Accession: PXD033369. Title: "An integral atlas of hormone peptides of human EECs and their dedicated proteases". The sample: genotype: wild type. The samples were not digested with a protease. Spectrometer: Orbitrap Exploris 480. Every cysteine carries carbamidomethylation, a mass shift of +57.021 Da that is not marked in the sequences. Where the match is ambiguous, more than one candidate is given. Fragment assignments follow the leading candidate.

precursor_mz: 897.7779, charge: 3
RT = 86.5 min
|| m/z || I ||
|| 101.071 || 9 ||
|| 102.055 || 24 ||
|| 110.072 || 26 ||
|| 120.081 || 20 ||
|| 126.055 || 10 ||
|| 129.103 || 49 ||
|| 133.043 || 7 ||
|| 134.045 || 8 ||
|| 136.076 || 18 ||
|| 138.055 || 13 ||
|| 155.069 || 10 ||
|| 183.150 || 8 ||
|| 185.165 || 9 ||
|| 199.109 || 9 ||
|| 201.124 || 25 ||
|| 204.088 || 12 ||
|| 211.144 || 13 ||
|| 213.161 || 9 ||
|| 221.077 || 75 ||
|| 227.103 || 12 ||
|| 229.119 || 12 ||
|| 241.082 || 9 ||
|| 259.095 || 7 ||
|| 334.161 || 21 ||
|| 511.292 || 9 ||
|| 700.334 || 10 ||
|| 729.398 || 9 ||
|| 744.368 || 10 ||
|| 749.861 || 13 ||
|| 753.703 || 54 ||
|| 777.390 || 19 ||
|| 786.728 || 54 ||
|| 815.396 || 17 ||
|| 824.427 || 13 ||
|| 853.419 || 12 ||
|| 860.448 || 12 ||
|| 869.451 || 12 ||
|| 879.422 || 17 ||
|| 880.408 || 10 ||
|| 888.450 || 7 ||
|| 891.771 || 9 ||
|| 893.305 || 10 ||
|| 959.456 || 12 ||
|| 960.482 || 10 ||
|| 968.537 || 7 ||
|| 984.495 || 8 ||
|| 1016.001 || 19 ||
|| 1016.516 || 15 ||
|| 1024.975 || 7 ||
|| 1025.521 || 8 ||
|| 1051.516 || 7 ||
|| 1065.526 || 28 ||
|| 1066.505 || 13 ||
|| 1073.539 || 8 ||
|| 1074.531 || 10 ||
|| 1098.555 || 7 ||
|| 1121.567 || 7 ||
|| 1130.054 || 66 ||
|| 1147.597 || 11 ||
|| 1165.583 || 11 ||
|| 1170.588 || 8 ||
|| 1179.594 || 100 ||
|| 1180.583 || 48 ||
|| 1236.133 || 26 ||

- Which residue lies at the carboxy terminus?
  That is aspartate (D).

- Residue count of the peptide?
  Number of residues: 24.

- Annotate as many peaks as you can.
  y1 +D 134.05
y2 +S 221.08
y3 +I 334.16
b2 +LP 211.14
b5 +VNS 511.29
b13 2+ 700.33
b14 2+ +V 749.86
b15 2+ +M 815.40
b16 2+ +K 879.42
b17 2+ +C 959.46
b18 2+ +I 1016.00
b19 2+ +V 1065.53
b20 2+ +E 1130.05
b21 2+ +V 1179.59
b22 2+ +I 1236.13
y17-NH3 2+ 960.48
b21-H2O 2+ 1170.59
a2 183.15
p-H2O 3+ 891.77
Imm-E 102.06
Imm-C(cam) 133.04

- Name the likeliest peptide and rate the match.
  LPVNSPM[Oxidation]NKGDTEVMKCIVEVISD
ID confidence: 85%
Alternatives: LPVNSPMNKGDTEVM[Oxidation]KCIVEVISD, 10%
The site of the modification is ambiguous.

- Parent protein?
  Chromogranin-A (CHGA, P10645), residues 19 to 42.